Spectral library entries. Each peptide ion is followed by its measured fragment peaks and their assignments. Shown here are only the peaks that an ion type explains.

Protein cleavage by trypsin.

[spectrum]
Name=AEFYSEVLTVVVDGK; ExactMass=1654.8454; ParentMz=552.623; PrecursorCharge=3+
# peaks
120.081 | 1.00 Imm-F
129.103 | 0.30 y1-H2O
136.076 | 0.89 Imm-Y
147.113 | 0.07 y1
171.149 | 0.08 VV-CO internal
173.093 | 0.51 a2
173.129 | 0.37 TV-CO internal
186.124 | 0.08 y2-H2O
187.107 | 0.12 y2-NH3
199.144 | 0.13 VV internal
201.087 | 0.59 b2
201.123 | 0.23 TV internal
204.135 | 0.32 y2
217.081 | 0.15 SE internal
300.191 | 0.12 TVV internal
319.161 | 0.85 y3
348.157 | 0.12 b3
418.228 | 0.11 y4
517.297 | 0.92 y5
616.362 | 0.14 y6
717.419 | 0.23 y7
Posterior probability: 0.99